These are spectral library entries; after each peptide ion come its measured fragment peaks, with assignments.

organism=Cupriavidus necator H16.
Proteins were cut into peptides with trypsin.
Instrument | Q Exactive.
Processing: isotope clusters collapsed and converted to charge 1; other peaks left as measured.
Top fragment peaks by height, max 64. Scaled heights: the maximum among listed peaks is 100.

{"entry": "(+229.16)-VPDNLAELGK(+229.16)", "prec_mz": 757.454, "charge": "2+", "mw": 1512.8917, "peaks": [[230.172,100,"whole tag"],[1513.900,54,"parent"],[329.241,47,"b1"],[301.245,42,"a1"],[1185.670,33,"y9"],[376.278,29,"y1"],[1358.783,17],[433.299,17,"y2"],[546.383,15,"y3"],[173.151,13],[541.321,12,"b3"],[175.120,11],[746.463,11,"y5"],[529.355,10,"y3-NH3"],[327.131,10,"internal PDN"],[136.077,9],[675.426,9,"y4"],[973.590,9,"y7"],[110.072,9],[120.082,7],[430.288,7],[678.383,7],[186.154,7],[447.315,5],[159.093,5],[489.362,5],[544.368,5],[1030.552,5],[183.089,5],[101.072,5],[201.088,5],[968.524,4,"b7"],[773.453,4],[213.088,4],[290.188,4],[102.056,4,"immonium E"],[216.135,4],[475.346,4],[343.162,4,"internal DNL"],[589.332,4],[518.352,4],[655.362,4,"b4"],[859.547,3,"y6"],[167.094,3],[777.451,3],[640.294,3,"internal PDNLAE"],[158.093,3],[244.131,3],[165.078,3],[258.146,3],[1494.867,3],[346.141,3],[177.103,3],[440.216,3,"internal PDNL"],[412.221,3],[2027.061,3],[883.485,3],[1059.544,3],[168.078,3],[1008.547,3],[229.168,3],[694.374,3],[143.119,3],[475.184,3]]}
Estimated probability: 0.99

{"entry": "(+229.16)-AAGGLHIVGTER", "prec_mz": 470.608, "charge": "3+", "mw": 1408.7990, "peaks": [[110.072,100,"immonium H"],[599.373,44,"b5"],[486.290,30,"b4"],[561.301,30,"y5"],[939.574,27],[175.120,25,"y1"],[571.379,21,"a5"],[736.434,19,"b6"],[230.172,18,"whole tag"],[674.385,18,"y6"],[462.233,10,"y4"],[784.452,9],[651.376,8],[708.439,7,"a6"],[376.278,7],[136.077,7],[158.093,6,"y1-NH3"],[223.157,6,"internal LH-CO"],[811.446,5,"y7"],[112.088,4,"immonium R-NH3"],[488.313,4],[1284.786,4],[168.078,4],[783.451,4],[251.152,4,"internal LH"],[301.209,3,"b1"],[458.294,3,"a4"],[623.380,3],[116.072,3],[445.206,3,"y4-NH3"],[269.126,3],[287.136,3,"y2-NH3"],[120.082,2],[610.341,2],[372.246,2,"b2"],[115.088,2],[273.214,2,"a1"],[329.241,2],[1205.674,2],[650.372,2],[102.056,2,"immonium E"],[185.166,2],[1350.787,2],[177.103,2],[301.246,2],[143.119,2],[386.260,2],[872.565,2],[544.273,2,"y5-NH3"],[782.442,2],[147.114,2],[173.151,2],[271.177,2],[490.254,2],[415.253,2],[692.444,2],[586.378,2],[186.154,2],[270.110,1],[1099.673,1],[141.067,1],[145.062,1],[427.196,1],[231.099,1,"internal TE"]]}
Estimated probability: 0.99

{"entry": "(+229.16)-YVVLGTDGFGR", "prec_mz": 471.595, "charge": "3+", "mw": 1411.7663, "peaks": [[492.304,100,"b2"],[591.372,68,"b3"],[393.235,60,"b1"],[436.233,60,"y4"],[230.171,57,"whole tag"],[1412.781,53,"parent"],[175.120,37,"y1"],[120.082,32,"immonium F"],[691.319,27,"y7-H2O"],[1257.660,26],[376.278,25],[577.357,25],[1390.797,25],[709.328,23,"y7"],[110.072,23],[473.331,20],[551.259,19,"y5"],[464.309,18,"a2"],[166.054,17],[464.273,16],[143.119,14],[365.240,13,"a1"],[158.093,11,"y1-NH3"],[563.378,11,"a3"],[112.088,11,"immonium R-NH3"],[232.142,10,"y2"],[267.102,10],[167.094,10],[343.256,9],[329.240,9],[136.077,9,"immonium Y"],[693.379,9],[215.115,8,"y2-NH3"],[159.092,8],[104.054,8],[379.211,8,"y3"],[704.455,7,"b4"],[173.150,7],[461.943,7],[185.093,7],[675.368,7],[936.555,6],[676.425,6],[400.278,6],[463.311,6],[116.072,6],[804.404,6,"y8-H2O"],[141.067,6,"internal GT-H2O"],[1235.676,6],[113.072,6],[159.077,6,"internal GT"],[1210.673,5],[177.103,5],[286.153,5],[445.265,5],[115.088,5],[433.299,5],[772.449,5],[490.257,5],[761.479,5,"b5"],[414.292,5],[652.307,5,"y6"],[315.261,5],[1255.671,5]]}
Estimated probability: 0.99

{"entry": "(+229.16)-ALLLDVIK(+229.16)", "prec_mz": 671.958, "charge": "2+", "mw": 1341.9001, "peaks": [[1342.913,100,"parent"],[230.172,21,"whole tag"],[376.278,16,"y1"],[1187.792,15],[755.489,14,"b5"],[414.294,11,"b2"],[301.209,10,"b1"],[527.378,9,"b3"],[588.431,8,"y3"],[489.363,7,"y2"],[120.082,7],[816.543,6,"y5"],[703.458,6,"y4"],[854.559,5,"b6"],[929.625,5,"y6"],[175.120,4],[640.463,4,"b4"],[1042.710,4,"y7"],[273.214,4,"a1"],[136.077,3],[734.407,3],[967.643,3,"b7"],[110.072,3],[173.151,3],[663.371,3],[386.299,2,"a2"],[167.094,2],[1185.781,2],[1113.748,2],[1856.933,2],[186.154,2],[102.056,1],[547.347,1],[183.151,1],[158.093,1],[101.072,1],[155.082,1],[1071.564,1],[112.088,1],[826.564,1,"a6"],[159.092,1]]}
Estimated probability: 0.99